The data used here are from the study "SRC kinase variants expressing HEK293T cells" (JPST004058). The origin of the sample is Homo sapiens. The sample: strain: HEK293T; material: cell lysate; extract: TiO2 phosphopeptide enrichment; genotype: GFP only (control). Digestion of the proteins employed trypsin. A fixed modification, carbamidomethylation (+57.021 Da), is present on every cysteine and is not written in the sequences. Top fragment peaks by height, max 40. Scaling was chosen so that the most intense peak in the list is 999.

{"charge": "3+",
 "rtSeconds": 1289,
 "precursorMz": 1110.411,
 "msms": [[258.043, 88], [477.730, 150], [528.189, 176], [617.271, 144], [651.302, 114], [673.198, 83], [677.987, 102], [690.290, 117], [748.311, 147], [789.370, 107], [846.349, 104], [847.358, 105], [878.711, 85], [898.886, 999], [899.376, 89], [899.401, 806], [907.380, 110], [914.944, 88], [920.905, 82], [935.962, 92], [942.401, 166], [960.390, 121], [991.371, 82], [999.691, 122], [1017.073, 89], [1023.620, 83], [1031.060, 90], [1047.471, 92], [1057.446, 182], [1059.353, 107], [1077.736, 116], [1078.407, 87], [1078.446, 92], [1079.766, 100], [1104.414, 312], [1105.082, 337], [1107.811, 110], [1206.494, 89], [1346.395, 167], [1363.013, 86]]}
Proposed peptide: NSCQDS(ph)EADEETSPGFDEQEDGSSSQTANK
P(correct): 30%
Lower-ranked matches: NS(ph)CQDSEADEETSPGFDEQEDGSSSQTANK [20%]
These differ only in where the modification sits.
Neutral mass: 3328.211 Da
Peak annotations, assuming the first:
  617.27 y12-H2O 2+
  748.31 y14 2+
  898.89 y17 2+
  942.40 y18 2+
  1057.45 y20 2+
  1104.41 precursor-H2O 3+
  1206.49 y23-NH3 2+
  1363.01 y25 2+